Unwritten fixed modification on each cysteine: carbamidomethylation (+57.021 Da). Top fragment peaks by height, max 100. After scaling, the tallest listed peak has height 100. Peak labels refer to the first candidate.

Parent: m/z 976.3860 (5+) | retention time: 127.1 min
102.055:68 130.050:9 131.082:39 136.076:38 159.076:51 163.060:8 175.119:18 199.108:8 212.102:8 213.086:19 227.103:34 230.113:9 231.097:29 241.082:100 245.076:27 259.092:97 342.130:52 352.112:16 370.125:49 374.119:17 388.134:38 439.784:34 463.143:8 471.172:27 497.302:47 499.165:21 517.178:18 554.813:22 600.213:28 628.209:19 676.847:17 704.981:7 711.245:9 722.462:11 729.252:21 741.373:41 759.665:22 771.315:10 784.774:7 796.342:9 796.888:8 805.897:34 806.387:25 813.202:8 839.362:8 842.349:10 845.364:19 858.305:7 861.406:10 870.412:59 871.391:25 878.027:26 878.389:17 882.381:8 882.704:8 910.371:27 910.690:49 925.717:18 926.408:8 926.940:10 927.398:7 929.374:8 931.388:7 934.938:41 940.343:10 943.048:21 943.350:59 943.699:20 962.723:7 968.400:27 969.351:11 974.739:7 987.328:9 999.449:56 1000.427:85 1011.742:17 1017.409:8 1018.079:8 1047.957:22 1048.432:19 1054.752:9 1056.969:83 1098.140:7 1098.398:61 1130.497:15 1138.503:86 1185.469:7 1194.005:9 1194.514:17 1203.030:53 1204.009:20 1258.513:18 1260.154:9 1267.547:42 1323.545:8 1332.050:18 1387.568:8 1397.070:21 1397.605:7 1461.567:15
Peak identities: int EE-H2O (241.082), int EE (259.092), y18++ (1138.503), b10-H3PO4 (1000.427), y17++ (1056.969), immonium E (102.055), b10 (1098.398), y14++ (870.412), y16++ (999.449), y19++ (1203.030), int PED (342.130), b2 (159.076), int EEE-H2O (370.125), y8++ (497.302), y20++ (1267.547), y15++ (934.938), y12++ (741.373), a2 (131.082), immonium Y (136.076), int EEE (388.134), y13++ (805.897), int EP (227.103), y7++ (439.784), int EE-CO (231.097), int PEDEE (600.213), int ED (245.076), int EPED (471.172), b9-H3PO4 (871.391), y9++ (554.813), y17-H2O++ (1047.957), int PEDEEE (729.252), y20+++ (845.364), y21++ (1332.050), int EEEE (517.178), y1 (175.119), y11++ (676.847), int EDE (374.119), y19-NH3++ (1194.514), y6 (722.462), b9 (969.351), y14-H2O++ (861.406), y19-H2O++ (1194.005), b13-H2O++ (711.245), b3 (230.113), y30+++ (1260.154), b3-H2O (212.102), y24+++ (1017.409), y13-H2O++ (796.888), y22-H2O++ (1387.568), y15-NH3++ (926.408), int EP-CO (199.108), y21-NH3++ (1323.545), b17-H3PO4++ (929.374), b14++ (784.774), y22+++ (931.388), y17+++ (704.981)
Peptide matches:
* SAAGS[Phospho]EKEEEPEDEEEEEEEEEYDEEEEEEDDDRPPKKPR at M+2 (0.98)
PTMs: phosphorylation on S5
Theoretical neutral mass: 4874.8847 Da
Share of listed intensity explained: 72%
Bonds covered: 23 of 39

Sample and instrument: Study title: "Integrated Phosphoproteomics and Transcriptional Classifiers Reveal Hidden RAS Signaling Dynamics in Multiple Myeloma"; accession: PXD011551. Species: Homo sapiens. Sample conditions: health: multiple myeloma; strain: AMO-1; extract: phosphopeptide enrichment (Fe3+-IMAC). Proteolytic enzyme: trypsin. These are HCD spectra acquired on Q Exactive Plus.